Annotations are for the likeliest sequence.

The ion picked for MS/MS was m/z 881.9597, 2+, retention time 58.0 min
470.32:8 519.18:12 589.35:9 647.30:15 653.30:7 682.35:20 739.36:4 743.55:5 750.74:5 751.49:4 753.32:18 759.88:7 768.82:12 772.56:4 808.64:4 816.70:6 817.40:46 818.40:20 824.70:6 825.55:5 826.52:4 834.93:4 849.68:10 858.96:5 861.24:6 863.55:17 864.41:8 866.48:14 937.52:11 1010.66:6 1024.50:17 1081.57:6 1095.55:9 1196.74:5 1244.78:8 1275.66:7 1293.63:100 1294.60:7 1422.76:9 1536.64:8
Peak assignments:
519.18  y(5)
682.35  y(6)
753.32  y(7)
866.48  y(8)
1024.50  y(10)
1095.55  y(11)
1196.74  y(12)
1293.63  y(13)
647.30  y(13)++
1422.76  y(14)
1536.64  y(15)
768.82  y(15)++
470.32  b(4)
739.36  b(7)
1010.66  b(10)
1081.57  b(11)
1244.78  b(12)
1275.66  y(13)-H2O
759.88  y(15)-H2O++
1294.60  y(13) M+1
Best candidate: IINEPTAASLAYGLDKS
P(correct): 0.95
Modified residues: none
Elemental formula: C78H127N19O27
Monoisotopic mass: 1761.9149 Da
Precursor mass error: -5.7 ppm
Share of listed intensity explained: 61%
Bonds covered: 10 of 16
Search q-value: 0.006

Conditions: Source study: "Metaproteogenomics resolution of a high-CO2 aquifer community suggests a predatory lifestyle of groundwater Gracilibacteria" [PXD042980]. Cleaved with trypsin. Measured on LTQ Orbitrap Elite (CID). Fragment tolerance: 0.5 m/z.